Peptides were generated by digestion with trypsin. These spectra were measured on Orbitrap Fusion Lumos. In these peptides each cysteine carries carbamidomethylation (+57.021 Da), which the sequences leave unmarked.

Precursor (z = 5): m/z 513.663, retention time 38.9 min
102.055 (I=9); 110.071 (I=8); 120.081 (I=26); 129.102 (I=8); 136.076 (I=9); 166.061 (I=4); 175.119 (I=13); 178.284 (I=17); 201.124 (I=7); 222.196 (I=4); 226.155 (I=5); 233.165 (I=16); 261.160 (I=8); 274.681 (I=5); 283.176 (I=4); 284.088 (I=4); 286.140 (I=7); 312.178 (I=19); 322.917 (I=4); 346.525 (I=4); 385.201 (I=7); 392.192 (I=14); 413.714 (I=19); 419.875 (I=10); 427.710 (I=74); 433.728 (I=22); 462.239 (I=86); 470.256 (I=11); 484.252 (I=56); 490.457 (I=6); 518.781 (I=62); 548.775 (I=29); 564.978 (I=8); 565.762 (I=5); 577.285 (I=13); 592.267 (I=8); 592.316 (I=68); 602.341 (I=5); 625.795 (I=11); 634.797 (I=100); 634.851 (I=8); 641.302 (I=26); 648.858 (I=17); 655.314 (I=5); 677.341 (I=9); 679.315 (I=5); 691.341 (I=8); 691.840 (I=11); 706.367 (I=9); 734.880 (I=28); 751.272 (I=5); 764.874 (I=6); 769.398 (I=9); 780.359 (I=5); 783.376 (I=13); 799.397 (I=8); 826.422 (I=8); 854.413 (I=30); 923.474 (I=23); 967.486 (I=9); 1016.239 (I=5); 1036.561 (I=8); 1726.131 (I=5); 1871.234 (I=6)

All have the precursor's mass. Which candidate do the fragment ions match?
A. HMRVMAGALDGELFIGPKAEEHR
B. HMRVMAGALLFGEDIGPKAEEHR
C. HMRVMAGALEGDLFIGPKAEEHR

(C)
The matched b and y ions number 23 for A, 19 for B and 26 for C.

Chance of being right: 99%
Fragment annotation: 102.055 -> imm E; 110.071 -> imm H; 120.081 -> imm F; 175.119 -> y1; 226.155 -> PK internal; 233.165 -> LF-CO internal; 261.160 -> LF internal; 283.176 -> GPK internal; 286.140 -> GDL internal; 312.178 -> y2; 385.201 -> y6^2; 392.192 -> b7^2; 427.710 -> b8^2; 433.728 -> y7^2; 462.239 -> y8^2; 484.252 -> b9^2; 518.781 -> y9^2; 548.775 -> b10^2; 577.285 -> b11^2; 592.316 -> y10^2; 625.795 -> b12-H2O^2; 634.797 -> b12^2; 641.302 -> y5; 648.858 -> y11^2; 655.314 -> b5; 691.341 -> b13^2; 691.840 -> b13^2 M+1; 706.367 -> y12^2; 734.880 -> y13^2; 764.874 -> b14^2; 769.398 -> y6; 783.376 -> b7; 799.397 -> y14^2; 826.422 -> a8; 854.413 -> b8; 923.474 -> y8; 1036.561 -> y9